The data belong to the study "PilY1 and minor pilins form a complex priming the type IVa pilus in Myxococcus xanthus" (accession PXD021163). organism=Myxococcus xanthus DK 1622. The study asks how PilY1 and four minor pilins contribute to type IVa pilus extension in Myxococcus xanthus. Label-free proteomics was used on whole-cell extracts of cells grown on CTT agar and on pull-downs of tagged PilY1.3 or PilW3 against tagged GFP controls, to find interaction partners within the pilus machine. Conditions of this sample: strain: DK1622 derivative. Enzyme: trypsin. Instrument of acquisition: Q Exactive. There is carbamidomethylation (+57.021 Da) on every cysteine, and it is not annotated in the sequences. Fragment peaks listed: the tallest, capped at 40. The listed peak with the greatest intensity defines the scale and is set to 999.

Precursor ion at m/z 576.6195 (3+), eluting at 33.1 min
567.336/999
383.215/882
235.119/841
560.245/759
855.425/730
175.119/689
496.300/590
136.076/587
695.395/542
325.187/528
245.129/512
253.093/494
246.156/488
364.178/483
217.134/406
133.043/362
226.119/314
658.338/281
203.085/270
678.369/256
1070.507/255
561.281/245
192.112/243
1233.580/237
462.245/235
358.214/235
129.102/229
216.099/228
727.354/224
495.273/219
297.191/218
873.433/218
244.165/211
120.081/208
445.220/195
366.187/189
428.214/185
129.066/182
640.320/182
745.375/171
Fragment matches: 175.119 y_1 | 246.156 y_2 | 383.215 y_3 | 192.112 y_3(2+) | 496.300 y_4 | 567.336 y_5 | 695.395 y_6 | 855.425 y_7 | 428.214 y_7(2+) | 1070.507 y_9 | 1233.580 y_10 | 235.119 b_2 | 495.273 b_4 | 658.338 b_5 | 745.375 b_6 | 873.433 b_7 | 366.187 y_3-NH3 | 678.369 y_6-NH3 | 364.178 b_3-H2O | 640.320 b_5-H2O | 727.354 b_6-H2O | 216.099 internal SQ | 217.134 internal PF-CO | 245.129 internal PF | 358.214 internal PFL | 120.081 immonium F | 133.043 immonium C(cam) | 136.076 immonium Y
Interpretation: HPFLYSQCQAIHAR
ID confidence: firm
Share of listed intensity explained: 75% | Protein: Aminopeptidase N (MXAN_5137, Q1D232) | Taxon: Myxococcus xanthus | Observed mass: 1726.837 Da